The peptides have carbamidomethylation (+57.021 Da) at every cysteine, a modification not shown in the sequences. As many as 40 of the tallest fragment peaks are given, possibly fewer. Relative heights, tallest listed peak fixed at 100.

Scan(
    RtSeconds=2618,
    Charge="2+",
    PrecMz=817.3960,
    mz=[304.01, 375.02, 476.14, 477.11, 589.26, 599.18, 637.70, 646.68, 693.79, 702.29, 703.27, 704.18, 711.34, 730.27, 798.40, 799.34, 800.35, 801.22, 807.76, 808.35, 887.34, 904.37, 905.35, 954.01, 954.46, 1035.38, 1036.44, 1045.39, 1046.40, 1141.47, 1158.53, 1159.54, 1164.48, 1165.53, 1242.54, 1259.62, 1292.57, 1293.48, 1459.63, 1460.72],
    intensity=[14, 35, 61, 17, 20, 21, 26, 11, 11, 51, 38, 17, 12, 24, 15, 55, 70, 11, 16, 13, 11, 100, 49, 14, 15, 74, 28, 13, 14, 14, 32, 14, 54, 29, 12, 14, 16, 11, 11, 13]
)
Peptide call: VLEQEMSNNLTAER (prob. 99%)
Modified residues: none
Molecular formula: C66H112N20O26S
Calculated mass: 1632.7777 Da
Matched intensity: 86%
Backbone bonds with an ion: 10 of 13
Observed mass: 1632.777 Da
Interpreted peaks: 304.01 [y2] | 375.02 [y3] | 476.14 [y4] | 477.11 [y4 iso1] | 589.26 [y5] | 599.18 [b5] | 637.70 [y11-H2O²⁺] | 646.68 [y11²⁺] | 702.29 [a6 or y12-H2O²⁺] | 711.34 [y12²⁺] | 730.27 [b6] | 799.34 [b7-H2O] | 800.35 [y7-NH3 or b7-NH3] | 808.35 [precursor-H2O²⁺] | 887.34 [y8-NH3] | 904.37 [y8] | 905.35 [y8 iso1] | 1035.38 [y9] | 1036.44 [y9 iso1] | 1045.39 [b9] | 1141.47 [b10-NH3] | 1158.53 [b10] | 1159.54 [b10 iso1] | 1164.48 [y10] | 1165.53 [y10 iso1] | 1242.54 [b11-NH3] | 1259.62 [b11] | 1292.57 [y11] | 1293.48 [y11 iso1] | 1459.63 [b13] | 1460.72 [b13 iso1]

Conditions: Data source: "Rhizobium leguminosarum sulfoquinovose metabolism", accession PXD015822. The specimen is from Rhizobium cf. leguminosarum. Experimental condition: material: whole cell lysate; treatment: sulfoquinovose. Protein cleavage by trypsin. Data were collected with CID fragmentation on LTQ Orbitrap Elite. Expect fragment mass errors of up to 0.5 m/z.